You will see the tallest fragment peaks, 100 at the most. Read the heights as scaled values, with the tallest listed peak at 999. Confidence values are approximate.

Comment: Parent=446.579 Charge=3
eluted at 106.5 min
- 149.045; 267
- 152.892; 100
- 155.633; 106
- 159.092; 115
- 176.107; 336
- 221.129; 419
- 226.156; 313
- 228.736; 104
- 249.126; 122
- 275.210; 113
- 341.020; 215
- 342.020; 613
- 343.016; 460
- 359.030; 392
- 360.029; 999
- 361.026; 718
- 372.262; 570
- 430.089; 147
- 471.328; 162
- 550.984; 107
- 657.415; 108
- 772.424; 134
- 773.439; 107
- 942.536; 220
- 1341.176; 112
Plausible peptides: {"FTFGLDWVPKK": 0.99}
Modifications: none
Elemental formula: C67H96N14O15
Calculated mass: 1336.7180 Da
Explained intensity: 28%
Stretches of unproven order: F1-T2, G4-L5
Peaks accounted for: 159.092 -> W immonium, 221.129 -> a2, 249.126 -> b2, 275.210 -> y2, 372.262 -> y3, 471.328 -> y4, 657.415 -> y5, 772.424 -> y6, 942.536 -> y8

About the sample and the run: The sample is from Mus musculus. Protein cleavage by trypsin. These are HCD spectra acquired on Orbitrap Exploris 480.